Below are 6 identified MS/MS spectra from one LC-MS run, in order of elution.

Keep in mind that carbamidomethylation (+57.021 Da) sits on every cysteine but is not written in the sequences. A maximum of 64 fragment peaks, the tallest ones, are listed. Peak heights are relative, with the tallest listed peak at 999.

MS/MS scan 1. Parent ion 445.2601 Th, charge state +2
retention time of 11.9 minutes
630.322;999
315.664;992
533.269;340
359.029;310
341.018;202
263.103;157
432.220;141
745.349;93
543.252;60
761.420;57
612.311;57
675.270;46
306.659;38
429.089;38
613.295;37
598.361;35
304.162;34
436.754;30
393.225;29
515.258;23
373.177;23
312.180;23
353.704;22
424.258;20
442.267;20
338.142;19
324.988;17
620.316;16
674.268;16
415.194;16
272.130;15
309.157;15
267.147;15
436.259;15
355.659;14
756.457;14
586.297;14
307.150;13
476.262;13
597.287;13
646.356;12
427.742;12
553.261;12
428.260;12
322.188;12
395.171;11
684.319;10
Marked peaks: 442.267 = y_4; 598.361 = y_6; 761.420 = y_7; 646.356 = b_6; 424.258 = y_4-H2O; 436.259 = parent-H2O++; 436.754 = parent-NH3++
Peptide candidates:
* KYGVPTPK (0.90)

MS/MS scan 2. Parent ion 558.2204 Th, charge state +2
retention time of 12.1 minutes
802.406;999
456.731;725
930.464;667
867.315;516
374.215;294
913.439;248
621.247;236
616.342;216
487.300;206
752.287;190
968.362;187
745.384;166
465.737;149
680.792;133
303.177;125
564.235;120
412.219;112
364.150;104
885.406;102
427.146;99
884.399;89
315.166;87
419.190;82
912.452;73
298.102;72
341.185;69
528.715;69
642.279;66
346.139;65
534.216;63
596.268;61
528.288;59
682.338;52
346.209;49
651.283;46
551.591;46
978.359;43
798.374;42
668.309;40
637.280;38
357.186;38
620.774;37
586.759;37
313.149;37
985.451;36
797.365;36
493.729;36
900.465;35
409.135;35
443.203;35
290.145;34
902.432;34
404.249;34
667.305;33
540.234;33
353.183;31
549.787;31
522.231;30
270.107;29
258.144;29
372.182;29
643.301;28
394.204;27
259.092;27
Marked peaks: 290.145 = y_2; 419.190 = y_3; 534.216 = y_4; 621.247 = y_5; 752.287 = y_6; 867.315 = y_7; 968.362 = y_8; 364.150 = b_3; 346.139 = b_3-H2O
Peptide candidates:
* FTDMSDEDR (0.99)
Probably mixed in: SVQGEELAQR, charge 2, m/z 558.79; its peaks: 303.177 = y_2; 315.166 = b_3; 374.215 = y_3; 487.300 = y_4; 616.342 = y_5; 745.384 = y_6; 802.406 = y_7; 930.464 = y_8

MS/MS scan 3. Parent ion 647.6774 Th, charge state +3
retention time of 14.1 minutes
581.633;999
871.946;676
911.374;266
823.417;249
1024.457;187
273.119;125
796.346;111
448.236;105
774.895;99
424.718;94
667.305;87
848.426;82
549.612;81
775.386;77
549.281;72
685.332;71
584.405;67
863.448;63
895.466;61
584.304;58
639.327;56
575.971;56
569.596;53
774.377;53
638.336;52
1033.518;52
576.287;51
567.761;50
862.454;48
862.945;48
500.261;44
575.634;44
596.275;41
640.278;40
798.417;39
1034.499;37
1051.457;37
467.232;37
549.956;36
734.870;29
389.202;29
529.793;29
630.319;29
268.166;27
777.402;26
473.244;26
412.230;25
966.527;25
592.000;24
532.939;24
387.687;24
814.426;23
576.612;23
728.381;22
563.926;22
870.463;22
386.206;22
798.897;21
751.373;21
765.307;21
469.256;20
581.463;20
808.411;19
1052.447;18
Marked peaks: 412.230 = y_4; 469.256 = y_5; 685.332 = y_7; 798.417 = y_8; 895.466 = y_9; 448.236 = y_9++; 774.895 = y_15++; 823.417 = y_16++; 549.281 = y_16+++; 871.946 = y_17++; 581.633 = y_17+++; 862.454 = b_17++; 667.305 = y_7-H2O; 814.426 = y_16-H2O++; 862.945 = y_17-H2O++; 863.448 = y_17-NH3++; 728.381 = b_14-NH3++; 549.612 = y_16+++ iso1
Peptide candidates:
* VVPPPREAEAPLSEGHGAK (0.99)

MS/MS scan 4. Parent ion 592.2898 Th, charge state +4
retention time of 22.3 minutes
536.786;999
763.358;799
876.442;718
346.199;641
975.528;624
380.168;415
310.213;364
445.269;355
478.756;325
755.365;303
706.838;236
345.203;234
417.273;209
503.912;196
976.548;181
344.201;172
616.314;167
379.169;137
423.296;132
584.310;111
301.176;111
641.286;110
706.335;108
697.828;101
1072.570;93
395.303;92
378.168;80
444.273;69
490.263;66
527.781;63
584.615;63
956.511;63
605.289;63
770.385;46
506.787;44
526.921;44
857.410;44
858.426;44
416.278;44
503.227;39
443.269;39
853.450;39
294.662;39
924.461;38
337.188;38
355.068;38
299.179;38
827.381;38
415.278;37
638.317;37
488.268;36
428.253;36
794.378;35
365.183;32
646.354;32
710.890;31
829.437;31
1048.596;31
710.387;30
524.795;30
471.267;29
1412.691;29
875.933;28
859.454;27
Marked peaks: 638.317 = y_5; 853.450 = y_7; 924.461 = y_8; 1412.691 = y_12; 706.838 = y_12++; 755.365 = y_13++; 503.912 = y_13+++; 827.381 = y_15++; 875.933 = y_16++; 503.227 = b_5; 616.314 = b_6; 770.385 = b_8; 857.410 = b_9; 697.828 = y_12-H2O++
Peptide candidates:
* GMKGELPGSPPDFEASKFTQDK (0.90)

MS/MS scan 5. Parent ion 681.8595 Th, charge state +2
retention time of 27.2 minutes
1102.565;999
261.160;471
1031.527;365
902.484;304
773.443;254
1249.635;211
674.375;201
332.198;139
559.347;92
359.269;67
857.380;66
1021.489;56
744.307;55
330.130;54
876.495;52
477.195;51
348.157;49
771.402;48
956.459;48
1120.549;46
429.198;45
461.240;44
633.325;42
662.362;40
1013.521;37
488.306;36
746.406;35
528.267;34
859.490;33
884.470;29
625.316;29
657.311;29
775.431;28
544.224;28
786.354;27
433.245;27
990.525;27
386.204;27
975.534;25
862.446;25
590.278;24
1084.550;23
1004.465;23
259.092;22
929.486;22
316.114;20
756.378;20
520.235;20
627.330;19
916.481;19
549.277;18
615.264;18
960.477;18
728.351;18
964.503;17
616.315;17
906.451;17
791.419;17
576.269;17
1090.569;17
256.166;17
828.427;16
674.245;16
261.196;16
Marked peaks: 359.269 = y_3; 488.306 = y_4; 559.347 = y_5; 674.375 = y_6; 773.443 = y_7; 902.484 = y_8; 1031.527 = y_9; 1102.565 = y_10; 1249.635 = y_11; 625.316 = y_11++; 261.160 = b_2; 332.198 = b_3; 461.240 = b_4; 590.278 = b_5; 1004.465 = b_9; 884.470 = y_8-H2O; 1013.521 = y_9-H2O; 1084.550 = y_10-H2O; 616.315 = y_11-H2O++; 433.245 = a_4; 259.092 = int(EE); 316.114 = int(DAE); 330.130 = int(AEE); 348.157 = int(FAE); 429.198 = int(AEEV)
Peptide candidates:
* IFAEEVDAELVK (0.99)

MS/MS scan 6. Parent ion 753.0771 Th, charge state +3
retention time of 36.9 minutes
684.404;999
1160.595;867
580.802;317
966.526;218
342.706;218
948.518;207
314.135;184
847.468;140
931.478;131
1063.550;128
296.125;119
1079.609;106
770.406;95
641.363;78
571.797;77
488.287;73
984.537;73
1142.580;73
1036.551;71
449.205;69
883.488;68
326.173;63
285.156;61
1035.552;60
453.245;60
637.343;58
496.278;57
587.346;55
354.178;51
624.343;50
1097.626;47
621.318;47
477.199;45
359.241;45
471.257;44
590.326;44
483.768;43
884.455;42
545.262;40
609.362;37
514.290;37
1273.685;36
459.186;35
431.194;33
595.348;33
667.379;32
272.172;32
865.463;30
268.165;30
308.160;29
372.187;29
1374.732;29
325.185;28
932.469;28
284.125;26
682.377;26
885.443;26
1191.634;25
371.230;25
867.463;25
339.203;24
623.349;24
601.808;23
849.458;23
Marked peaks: 359.241 = y_3; 488.287 = y_4; 587.346 = y_5; 684.404 = y_6; 342.706 = y_6++; 847.468 = y_7; 948.518 = y_8; 1063.550 = y_9; 1160.595 = y_10; 580.802 = y_10++; 1273.685 = y_11; 637.343 = y_11++; 1374.732 = y_12; 285.156 = b_3; 372.187 = b_4; 471.257 = b_5; 641.363 = b_7; 770.406 = b_8; 883.488 = b_9; 984.537 = b_10; 1097.626 = b_11; 667.379 = y_6-NH3; 1142.580 = y_10-H2O; 571.797 = y_10-H2O++; 354.178 = b_4-H2O; 453.245 = b_5-H2O; 623.349 = b_7-H2O; 624.343 = b_7-NH3; 966.526 = b_10-H2O; 1079.609 = b_11-H2O; 296.125 = int(PDT-H2O); 314.135 = int(PDT); 326.173 = int(LPD); 477.199 = int(PDTY)
Peptide candidates:
* VGQSVGIELTLPDTYPVEALR (0.99)

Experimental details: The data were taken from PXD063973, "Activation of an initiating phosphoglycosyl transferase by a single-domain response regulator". Species: Myxococcus xanthus DK 1622. Sample details: strain: DK1622 background; material: cells. Peptides were produced with trypsin as the protease. Which instrument and fragmentation? Orbitrap Exploris 480 and HCD.